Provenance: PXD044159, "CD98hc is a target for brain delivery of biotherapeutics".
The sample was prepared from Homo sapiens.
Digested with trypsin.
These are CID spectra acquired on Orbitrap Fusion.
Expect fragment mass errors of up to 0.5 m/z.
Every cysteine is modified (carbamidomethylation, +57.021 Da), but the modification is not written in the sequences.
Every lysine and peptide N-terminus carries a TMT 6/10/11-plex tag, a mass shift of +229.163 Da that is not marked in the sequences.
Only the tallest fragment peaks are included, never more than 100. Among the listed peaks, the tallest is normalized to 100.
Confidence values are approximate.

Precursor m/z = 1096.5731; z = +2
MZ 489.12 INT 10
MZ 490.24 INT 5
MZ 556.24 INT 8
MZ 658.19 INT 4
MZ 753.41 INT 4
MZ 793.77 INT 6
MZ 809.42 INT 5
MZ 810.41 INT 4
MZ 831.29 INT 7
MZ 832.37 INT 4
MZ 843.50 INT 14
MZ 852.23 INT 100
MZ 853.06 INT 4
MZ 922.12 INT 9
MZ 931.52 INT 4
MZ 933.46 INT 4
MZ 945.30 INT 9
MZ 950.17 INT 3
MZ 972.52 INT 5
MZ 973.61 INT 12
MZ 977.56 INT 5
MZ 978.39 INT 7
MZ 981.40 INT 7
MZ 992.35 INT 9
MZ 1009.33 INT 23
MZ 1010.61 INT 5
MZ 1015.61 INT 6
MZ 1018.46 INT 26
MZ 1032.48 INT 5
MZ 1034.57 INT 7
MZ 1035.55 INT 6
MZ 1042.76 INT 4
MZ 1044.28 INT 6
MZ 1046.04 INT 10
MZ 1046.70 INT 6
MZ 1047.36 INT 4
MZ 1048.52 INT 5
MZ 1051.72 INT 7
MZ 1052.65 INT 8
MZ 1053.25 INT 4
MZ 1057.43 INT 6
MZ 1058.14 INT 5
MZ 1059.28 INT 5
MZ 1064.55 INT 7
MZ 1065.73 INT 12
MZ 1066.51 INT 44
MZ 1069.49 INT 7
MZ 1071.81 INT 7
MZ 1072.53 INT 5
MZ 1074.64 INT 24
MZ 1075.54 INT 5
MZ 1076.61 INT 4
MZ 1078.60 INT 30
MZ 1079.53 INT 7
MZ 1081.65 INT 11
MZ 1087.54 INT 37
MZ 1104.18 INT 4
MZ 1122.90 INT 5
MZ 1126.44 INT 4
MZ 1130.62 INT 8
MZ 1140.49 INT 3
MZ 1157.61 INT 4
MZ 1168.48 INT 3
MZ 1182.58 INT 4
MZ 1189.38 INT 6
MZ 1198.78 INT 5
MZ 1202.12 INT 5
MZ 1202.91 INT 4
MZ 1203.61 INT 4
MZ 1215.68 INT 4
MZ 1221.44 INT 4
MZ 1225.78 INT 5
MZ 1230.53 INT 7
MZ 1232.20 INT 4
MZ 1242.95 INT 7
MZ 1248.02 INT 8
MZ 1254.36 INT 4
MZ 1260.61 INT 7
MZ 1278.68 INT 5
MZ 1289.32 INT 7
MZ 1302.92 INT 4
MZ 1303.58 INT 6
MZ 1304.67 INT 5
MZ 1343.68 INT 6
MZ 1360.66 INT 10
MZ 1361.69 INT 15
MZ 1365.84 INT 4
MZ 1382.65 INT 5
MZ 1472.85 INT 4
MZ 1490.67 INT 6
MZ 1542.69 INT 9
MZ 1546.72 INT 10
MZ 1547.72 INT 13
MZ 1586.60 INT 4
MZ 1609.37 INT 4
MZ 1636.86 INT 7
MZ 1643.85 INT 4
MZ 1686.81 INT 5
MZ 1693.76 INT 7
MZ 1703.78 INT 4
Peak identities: none
Candidate peptides: no peptide assigned
Neutral mass: 2191.132 Da